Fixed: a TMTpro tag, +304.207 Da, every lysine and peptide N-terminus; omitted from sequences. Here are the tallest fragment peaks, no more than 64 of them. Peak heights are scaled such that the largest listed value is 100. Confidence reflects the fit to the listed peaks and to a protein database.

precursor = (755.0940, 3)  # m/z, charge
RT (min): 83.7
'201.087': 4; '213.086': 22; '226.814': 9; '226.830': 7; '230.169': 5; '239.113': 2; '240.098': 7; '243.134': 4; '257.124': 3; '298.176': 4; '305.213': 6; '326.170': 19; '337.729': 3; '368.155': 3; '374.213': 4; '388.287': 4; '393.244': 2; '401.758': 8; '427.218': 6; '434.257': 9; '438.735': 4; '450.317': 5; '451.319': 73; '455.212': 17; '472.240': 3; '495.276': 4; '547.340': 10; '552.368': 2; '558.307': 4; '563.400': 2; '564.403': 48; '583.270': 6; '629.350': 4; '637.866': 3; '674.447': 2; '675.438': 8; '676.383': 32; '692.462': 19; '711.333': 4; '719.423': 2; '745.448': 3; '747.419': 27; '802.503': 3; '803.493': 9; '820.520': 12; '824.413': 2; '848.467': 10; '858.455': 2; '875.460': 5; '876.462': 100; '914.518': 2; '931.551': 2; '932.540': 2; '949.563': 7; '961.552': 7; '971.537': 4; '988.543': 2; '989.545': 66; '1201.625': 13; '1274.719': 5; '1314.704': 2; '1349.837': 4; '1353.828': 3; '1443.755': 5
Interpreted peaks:
ion	m/z
y1 +K	451.319
y2 +L	564.403
y3 +Q	692.462
y4 +Q	820.520
y5 +E	949.563
y8 +PDL	1274.719
y8++	637.866
b1 +E	434.257
b2 +L	547.340
b3 +E	676.383
b4 +A	747.419
b5 +E	876.462
b6 +L	989.545
b8 +PD	1201.625
b9 +L	1314.704
b10 +E	1443.755
y3-H2O	674.447
y3-NH3	675.438
y4-NH3	803.493
y5-H2O	931.551
y5-NH3	932.540
y8-NH3++	629.350
b5-H2O	858.455
b6-H2O	971.537
a4	719.423
a5	848.467
a6	961.552
int(EA)	201.087
int(PD)	213.086
int(LE)	243.134
int(QQ)	257.124
int(LPD)	326.170
int(ELPD)	455.212
int(PDLEQ)	583.270
int(PDLEQQ)	711.333
intact tag	305.213
Candidate: ELEAELPDLEQQLK (firm, 99%)
PTMs: only the fixed ones
Elemental formula: C88[13C]14H169N19[15N]4O33
Mass error: -0.1 ppm
Share of listed intensity explained: 83%
Cleavages seen: 12 of 13
Organism: Bdellovibrio bacteriovorus
Measured neutral mass: 2262.260 Da
Order not fixed by the main ion series: P7-D8

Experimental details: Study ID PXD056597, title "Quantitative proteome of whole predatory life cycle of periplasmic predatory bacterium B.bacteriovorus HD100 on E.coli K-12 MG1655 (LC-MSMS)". Organism(s): Bdellovibrio bacteriovorus HD100. Sample conditions: strain: HD100 and K-12 MG1655; material: cell pellet; genotype: wild type; medium: Ca/HEPES buffer. Enzyme used for proteolysis: trypsin. The instrument was Orbitrap Fusion Lumos.